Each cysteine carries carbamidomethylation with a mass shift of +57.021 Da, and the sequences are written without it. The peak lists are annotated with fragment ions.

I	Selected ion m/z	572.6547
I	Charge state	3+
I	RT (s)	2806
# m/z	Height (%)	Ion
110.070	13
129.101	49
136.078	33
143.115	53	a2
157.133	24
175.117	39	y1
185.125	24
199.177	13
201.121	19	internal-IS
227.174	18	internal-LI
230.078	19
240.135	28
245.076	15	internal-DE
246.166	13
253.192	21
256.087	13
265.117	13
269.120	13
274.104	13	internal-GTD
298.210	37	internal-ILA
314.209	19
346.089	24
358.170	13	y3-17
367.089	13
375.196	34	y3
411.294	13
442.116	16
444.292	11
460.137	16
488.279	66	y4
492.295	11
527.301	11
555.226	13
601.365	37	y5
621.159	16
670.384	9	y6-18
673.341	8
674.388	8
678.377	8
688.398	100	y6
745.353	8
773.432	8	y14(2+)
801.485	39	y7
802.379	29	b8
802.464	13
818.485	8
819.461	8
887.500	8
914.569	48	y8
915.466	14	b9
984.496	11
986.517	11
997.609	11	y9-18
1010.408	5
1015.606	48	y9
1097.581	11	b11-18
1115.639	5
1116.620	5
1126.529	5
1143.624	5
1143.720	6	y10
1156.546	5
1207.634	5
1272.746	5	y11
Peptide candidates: {"GIGTDEKTLISILAER": "very strong"}
Mods: none | Precursor mass error: -2.5 ppm | Bonds covered: 11 of 15 | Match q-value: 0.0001 | Source protein: Annexin (ANXA3, G1TEM7) | Position in protein: 33-48 | Species: Oryctolagus cuniculus

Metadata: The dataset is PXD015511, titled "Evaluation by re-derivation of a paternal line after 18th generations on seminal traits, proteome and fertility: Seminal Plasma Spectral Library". The analysed material came from Oryctolagus cuniculus. Sample details: strain: paternal line R; material: seminal plasma; extract: 1D SDS-PAGE gel slices, in-gel trypsin digest. Peptides were produced with trypsin as the protease. The peptides were measured on TripleTOF 5600.